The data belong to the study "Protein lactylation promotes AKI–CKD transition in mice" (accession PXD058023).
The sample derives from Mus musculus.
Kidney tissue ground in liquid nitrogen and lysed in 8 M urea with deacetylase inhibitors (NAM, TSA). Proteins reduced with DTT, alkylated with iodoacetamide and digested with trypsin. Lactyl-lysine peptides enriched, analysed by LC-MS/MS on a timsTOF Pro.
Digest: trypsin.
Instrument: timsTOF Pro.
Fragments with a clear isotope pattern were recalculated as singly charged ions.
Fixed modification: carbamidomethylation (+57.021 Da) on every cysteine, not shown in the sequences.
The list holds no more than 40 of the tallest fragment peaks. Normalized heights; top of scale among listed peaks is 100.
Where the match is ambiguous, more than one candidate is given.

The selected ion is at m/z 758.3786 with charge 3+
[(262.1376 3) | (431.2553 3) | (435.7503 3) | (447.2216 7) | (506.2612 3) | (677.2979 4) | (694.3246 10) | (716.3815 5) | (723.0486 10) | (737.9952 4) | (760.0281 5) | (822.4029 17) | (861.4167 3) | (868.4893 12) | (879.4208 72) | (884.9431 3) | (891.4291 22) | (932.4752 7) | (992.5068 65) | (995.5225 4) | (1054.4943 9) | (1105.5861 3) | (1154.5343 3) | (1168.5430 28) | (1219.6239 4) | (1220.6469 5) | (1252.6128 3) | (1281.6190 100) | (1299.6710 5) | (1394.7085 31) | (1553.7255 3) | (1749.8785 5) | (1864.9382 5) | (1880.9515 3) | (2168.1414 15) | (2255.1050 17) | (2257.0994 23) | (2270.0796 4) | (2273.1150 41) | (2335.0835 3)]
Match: HAAENPGK[+86.0368]YNILGTNTIMDK
Assignment confidence: 0.90
Modified residues: hydroxyisobutyrylation on K8 | Formula: C98H157N27O33S | Calculated mass: 2272.1158 Da | Precursor mass error: -0.8 ppm | Explained intensity: 74% | Bond coverage: 11 of 19 | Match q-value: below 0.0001 | Source protein: Heterogeneous nuclear ribonucleoprotein U (Hnrnpu, Q8VEK3) | Precursor neutral mass: 2272.114 Da
Fragment annotation: 262.1376 = y2 | 506.2612 = y4 | 677.2979 = b7 | 822.4029 = y7 | 861.4167 = y8-H2O | 879.4208 = y8 | 891.4291 = b8 | 932.4752 = b17-NH3 2+ | 992.5068 = y9 | 1054.4943 = b9 | 1105.5861 = y10 | 1168.5430 = b10 | 1219.6239 = y11 | 1281.6190 = b11 | 1394.7085 = b12 | 1864.9382 = y16 | 1880.9515 = b17 | 2273.1150 = precursor